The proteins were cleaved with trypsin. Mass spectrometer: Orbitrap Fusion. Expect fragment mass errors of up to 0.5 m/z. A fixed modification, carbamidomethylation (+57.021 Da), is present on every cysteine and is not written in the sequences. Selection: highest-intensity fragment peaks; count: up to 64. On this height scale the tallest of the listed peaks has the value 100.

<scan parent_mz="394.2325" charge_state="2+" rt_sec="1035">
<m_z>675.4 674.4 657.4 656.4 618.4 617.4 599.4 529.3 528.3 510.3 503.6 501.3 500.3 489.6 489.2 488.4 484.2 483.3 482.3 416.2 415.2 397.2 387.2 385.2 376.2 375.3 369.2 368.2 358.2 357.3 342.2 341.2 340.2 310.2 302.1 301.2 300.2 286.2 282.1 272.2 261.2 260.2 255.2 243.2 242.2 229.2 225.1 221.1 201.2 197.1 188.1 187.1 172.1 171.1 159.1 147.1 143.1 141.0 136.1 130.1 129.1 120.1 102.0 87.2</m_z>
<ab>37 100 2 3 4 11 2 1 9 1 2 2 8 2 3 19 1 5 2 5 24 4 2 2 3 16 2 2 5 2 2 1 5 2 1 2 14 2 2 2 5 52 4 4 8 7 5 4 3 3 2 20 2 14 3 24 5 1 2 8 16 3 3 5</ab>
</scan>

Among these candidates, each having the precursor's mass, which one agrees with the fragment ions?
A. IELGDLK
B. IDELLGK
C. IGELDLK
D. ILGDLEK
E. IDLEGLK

Selected: C, IGELDLK.

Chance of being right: 99%
Ions assigned: {"y6": 674.4, "y2": 260.2, "y6 iso1": 675.4, "y1": 147.1, "y4": 488.4, "y1-H2O": 129.1, "y3": 375.3, "b3": 300.2, "b2": 171.1, "y5": 617.4, "b5": 528.3, "a5": 500.3, "y2-H2O": 242.2, "y3-NH3": 358.2, "a2": 143.1, "y5 iso1": 618.4, "y4 iso1": 489.2, "y6-H2O": 656.4, "y3 iso1": 376.2, "y5-H2O": 599.4, "b5 iso1": 529.3}